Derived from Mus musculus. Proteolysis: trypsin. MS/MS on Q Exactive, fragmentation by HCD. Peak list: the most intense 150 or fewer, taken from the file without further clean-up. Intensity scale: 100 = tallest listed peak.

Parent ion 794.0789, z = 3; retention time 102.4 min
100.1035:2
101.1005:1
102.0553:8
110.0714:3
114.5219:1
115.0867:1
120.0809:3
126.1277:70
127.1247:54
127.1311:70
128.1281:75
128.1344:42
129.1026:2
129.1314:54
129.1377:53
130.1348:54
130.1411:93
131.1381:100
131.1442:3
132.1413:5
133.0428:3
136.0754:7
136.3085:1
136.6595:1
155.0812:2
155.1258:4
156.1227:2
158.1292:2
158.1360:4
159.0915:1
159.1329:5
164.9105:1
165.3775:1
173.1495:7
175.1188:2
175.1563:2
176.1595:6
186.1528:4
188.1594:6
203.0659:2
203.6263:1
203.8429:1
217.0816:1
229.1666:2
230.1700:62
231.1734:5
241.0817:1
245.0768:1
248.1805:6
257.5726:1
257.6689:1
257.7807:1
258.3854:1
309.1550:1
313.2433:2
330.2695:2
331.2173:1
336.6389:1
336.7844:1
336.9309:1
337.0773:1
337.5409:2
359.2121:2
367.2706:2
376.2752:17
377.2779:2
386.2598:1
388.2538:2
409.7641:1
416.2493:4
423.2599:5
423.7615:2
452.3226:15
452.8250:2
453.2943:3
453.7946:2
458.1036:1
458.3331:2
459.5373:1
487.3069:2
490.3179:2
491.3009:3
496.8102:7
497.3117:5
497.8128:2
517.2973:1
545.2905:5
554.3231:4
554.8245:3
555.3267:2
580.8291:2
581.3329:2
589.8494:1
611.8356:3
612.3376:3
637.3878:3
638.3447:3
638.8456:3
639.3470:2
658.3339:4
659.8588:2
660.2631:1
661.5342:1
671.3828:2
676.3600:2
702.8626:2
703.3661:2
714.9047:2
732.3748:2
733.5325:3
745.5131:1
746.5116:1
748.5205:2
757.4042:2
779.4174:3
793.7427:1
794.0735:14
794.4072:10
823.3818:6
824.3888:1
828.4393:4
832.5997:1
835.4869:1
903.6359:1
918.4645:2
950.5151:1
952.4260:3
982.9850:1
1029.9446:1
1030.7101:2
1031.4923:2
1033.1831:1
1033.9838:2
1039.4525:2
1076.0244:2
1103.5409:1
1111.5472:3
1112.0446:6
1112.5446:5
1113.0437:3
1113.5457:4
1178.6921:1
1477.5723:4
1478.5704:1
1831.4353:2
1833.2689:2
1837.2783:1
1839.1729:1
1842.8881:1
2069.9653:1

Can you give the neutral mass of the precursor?
Take the m/z, subtract 1.00728, multiply what remains by 3, and you get 2379.215 Da.

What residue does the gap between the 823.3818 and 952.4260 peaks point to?
That is a gap of 129.0442, so it matches glutamate (E) (residue mass 129.0426).

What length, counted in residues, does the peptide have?
Peptide length = 13 residues.

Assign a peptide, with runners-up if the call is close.
(tmt)-WEYDESYC(cam)DAVK(tmt)K(tmt) (fairly high, 90%)

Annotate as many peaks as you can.
Imm-E = 102.0553 | reporter = 126.1277 | reporter = 127.1247 | reporter = 127.1311 | reporter = 128.1281 | reporter = 128.1344 | reporter = 129.1314 | reporter = 129.1377 | reporter = 130.1348 | reporter = 130.1411 | reporter = 131.1381 | reporter = 131.1442 | reporter M+1 = 132.1413 | Imm-C(cam) = 133.0428 | Imm-Y = 136.0754 | Imm-W = 159.0915 | tag ion = 230.1700 | tag ion M+1 = 231.1734 | y2^2 = 367.2706 | y1 = 376.2752 | y1 M+1 = 377.2779 | a1 = 388.2538 | b1 = 416.2493 | y4^2 = 452.3226 | y4^2 M+1 = 452.8250 | a2 = 517.2973 | b2 = 545.2905 | y6^2 = 589.8494 | y7^2 = 671.3828 | y8^2 = 714.9047 | y2 = 733.5325 | y9^2 = 779.4174 | precursor^3 = 794.0735 | precursor^3 M+1 = 794.4072 | b4 = 823.3818 | b4 M+1 = 824.3888 | y3 = 832.5997 | y4 = 903.6359 | y11^2 = 918.4645 | b5 = 952.4260 | y12^2 = 982.9850 | b6 = 1039.4525 | y6 = 1178.6921 | b9 = 1477.5723 | b9 M+1 = 1478.5704

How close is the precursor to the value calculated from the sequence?
By calculation the m/z is 794.0748, which means an error of +5.2 ppm.

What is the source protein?
Glycosaminoglycan xylosylkinase (Fam20b, Q8VCS3), residues 250 to 262.

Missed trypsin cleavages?
Missed sites: 1, after K12.